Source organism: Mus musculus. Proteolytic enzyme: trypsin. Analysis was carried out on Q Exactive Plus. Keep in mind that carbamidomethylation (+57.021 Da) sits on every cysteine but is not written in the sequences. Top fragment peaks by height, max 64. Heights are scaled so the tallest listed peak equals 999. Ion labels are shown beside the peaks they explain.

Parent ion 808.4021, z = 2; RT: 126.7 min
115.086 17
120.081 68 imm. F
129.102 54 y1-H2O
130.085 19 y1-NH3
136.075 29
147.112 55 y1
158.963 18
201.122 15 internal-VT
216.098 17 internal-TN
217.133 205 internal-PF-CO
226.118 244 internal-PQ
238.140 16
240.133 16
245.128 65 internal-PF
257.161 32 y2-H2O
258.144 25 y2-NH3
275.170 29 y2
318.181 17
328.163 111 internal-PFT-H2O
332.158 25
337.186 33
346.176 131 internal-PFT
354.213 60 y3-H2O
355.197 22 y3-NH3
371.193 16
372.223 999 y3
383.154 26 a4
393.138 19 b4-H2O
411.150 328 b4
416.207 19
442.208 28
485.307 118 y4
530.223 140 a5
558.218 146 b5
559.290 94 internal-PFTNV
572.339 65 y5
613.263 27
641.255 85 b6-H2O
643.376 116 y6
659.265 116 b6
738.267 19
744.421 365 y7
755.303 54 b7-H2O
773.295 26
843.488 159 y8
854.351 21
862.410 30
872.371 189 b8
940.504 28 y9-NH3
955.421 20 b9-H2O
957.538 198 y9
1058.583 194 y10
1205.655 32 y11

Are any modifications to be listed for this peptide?
Yes, the peptide is modified: cyclisation to pyroglutamate on the N-terminus.

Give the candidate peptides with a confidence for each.
[Gln->pyro-Glu]-QSDPFTNVTASLPQK 0.99

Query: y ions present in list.
y1, y2, y3, y4, y5, y6, y7, y8, y9, y10 and y11.